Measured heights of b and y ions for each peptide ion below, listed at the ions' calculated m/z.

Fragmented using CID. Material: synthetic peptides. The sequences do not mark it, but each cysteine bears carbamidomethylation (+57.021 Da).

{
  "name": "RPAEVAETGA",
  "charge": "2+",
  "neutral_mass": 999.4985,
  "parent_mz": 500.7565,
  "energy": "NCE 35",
  "peak_list": [[147.08,7,"y2"],[248.12,46,"y3"],[254.16,7,"b2"],[312.68,3,"b6^2+"],[325.20,2,"b3"],[377.17,15,"y4"],[427.72,81,"b8^2+"],[448.20,18,"y5"],[454.24,13,"b4"],[456.23,100,"b9^2+"],[547.27,10,"y6"],[553.31,26,"b5"],[624.35,26,"b6"],[676.31,2,"y7"],[747.35,4,"y8"],[753.39,100,"b7"],[854.44,59,"b8"],[911.46,5,"b9"]]
}

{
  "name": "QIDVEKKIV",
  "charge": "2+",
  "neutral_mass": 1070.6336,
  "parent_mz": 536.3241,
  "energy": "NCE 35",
  "peak_list": [[231.17,40,"y2"],[358.24,20,"y6^2+"],[456.25,20,"b4"],[477.78,100,"b8^2+"],[487.36,60,"y4"],[616.40,20,"y5"],[713.38,20,"b6"],[715.47,20,"y6"],[830.50,80,"y7"],[841.48,20,"b7"]]
}

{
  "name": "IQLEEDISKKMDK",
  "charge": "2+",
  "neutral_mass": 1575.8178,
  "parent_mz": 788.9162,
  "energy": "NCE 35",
  "peak_list": [[242.15,31,"b2"],[262.14,6,"y2"],[355.23,21,"b3"],[368.70,3,"y6^2+"],[484.28,29,"b4"],[521.28,10,"y4"],[528.78,2,"b9^2+"],[547.28,4,"y9^2+"],[592.83,2,"b10^2+"],[611.80,1,"y10^2+"],[613.32,8,"b5"],[649.37,2,"y5"],[658.35,4,"b11^2+"],[668.34,29,"y11^2+"],[715.86,10,"b12^2+"],[728.35,4,"b6"],[732.37,29,"y12^2+"],[736.40,6,"y6"],[841.43,5,"b7"],[849.49,1,"y7"],[964.51,2,"y8"],[1056.56,8,"b9"],[1093.56,72,"y9"],[1222.60,57,"y10"],[1335.68,100,"y11"],[1430.72,13,"b12"]]
}

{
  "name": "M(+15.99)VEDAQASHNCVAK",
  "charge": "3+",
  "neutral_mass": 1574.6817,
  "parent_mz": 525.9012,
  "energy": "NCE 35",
  "peak_list": [[247.11,7,"b2"],[364.68,1,"y6^2+"],[376.15,3,"b3"],[408.20,3,"y7^2+"],[443.71,7,"y8^2+"],[491.18,1,"b4"],[507.74,4,"y9^2+"],[543.26,7,"y10^2+"],[591.29,1,"y5"],[600.77,19,"y11^2+"],[665.30,100,"y12^2+"],[715.30,12,"b13^2+"],[728.35,1,"y6"]]
}

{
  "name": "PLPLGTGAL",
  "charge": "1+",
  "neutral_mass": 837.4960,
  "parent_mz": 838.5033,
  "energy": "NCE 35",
  "peak_list": [[308.20,1,"b3"],[418.23,2,"y5"],[421.28,4,"b4"],[478.30,3,"b5"],[579.35,5,"b6"],[628.37,100,"y7"],[636.37,2,"b7"],[707.41,17,"b8"],[741.45,2,"y8"]]
}

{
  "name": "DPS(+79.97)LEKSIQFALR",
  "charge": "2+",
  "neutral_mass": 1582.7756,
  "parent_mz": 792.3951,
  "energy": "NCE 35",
  "peak_list": [[602.86,4,"y10^2+"],[622.21,1,"b5"],[634.37,2,"y5"],[686.36,100,"y11^2+"],[734.88,63,"y12^2+"],[747.45,2,"y6"],[750.31,2,"b6"],[834.48,4,"y7"],[962.58,2,"y8"],[1091.62,1,"y9"]]
}

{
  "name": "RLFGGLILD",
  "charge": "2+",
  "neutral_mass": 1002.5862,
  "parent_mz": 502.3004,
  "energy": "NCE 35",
  "peak_list": [[247.13,26,"y2"],[360.21,4,"y3"],[379.24,18,"b7^2+"],[417.26,1,"b3"],[435.78,100,"b8^2+"],[474.28,1,"b4"],[644.39,10,"b6"],[757.47,73,"b7"],[870.56,6,"b8"]]
}

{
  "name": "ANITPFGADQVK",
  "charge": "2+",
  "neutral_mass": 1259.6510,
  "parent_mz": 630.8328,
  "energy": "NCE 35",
  "peak_list": [[186.09,4,"b2"],[299.17,8,"b3"],[382.70,9,"y7^2+"],[400.22,30,"b4"],[431.23,4,"y8^2+"],[481.75,5,"y9^2+"],[489.27,3,"y4"],[538.29,5,"y10^2+"],[560.30,1,"y5"],[617.33,5,"y6"],[644.34,1,"b6"],[764.39,2,"y7"],[772.40,2,"b8"],[861.45,100,"y8"],[962.49,34,"y9"],[1075.58,6,"y10"],[1114.55,4,"b11"]]
}

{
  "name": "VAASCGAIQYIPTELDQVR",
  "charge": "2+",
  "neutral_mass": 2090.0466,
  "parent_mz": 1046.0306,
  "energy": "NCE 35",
  "peak_list": [[402.25,2,"y3"],[517.27,2,"y4"],[617.27,3,"b7"],[630.36,4,"y5"],[730.36,5,"b8"],[759.40,4,"y6"],[858.41,7,"b9"],[860.45,2,"y7"],[881.94,1,"y15^2+"],[925.46,3,"y16^2+"],[957.50,100,"y8"],[960.98,3,"y17^2+"],[1021.48,13,"b10"],[1070.58,20,"y9"],[1134.56,41,"b11"],[1233.65,14,"y10"],[1361.71,16,"y11"],[1461.70,2,"b14"],[1474.79,5,"y12"],[1545.83,1,"y13"],[1574.79,1,"b15"],[1602.85,2,"y14"],[1916.94,1,"b18"]]
}

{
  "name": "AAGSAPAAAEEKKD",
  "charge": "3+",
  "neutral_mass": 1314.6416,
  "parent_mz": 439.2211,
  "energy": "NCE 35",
  "peak_list": [[143.08,3,"b2"],[479.75,4,"y9^2+"],[515.26,3,"y10^2+"],[558.78,4,"y11^2+"],[587.29,100,"y12^2+"],[622.81,7,"y13^2+"]]
}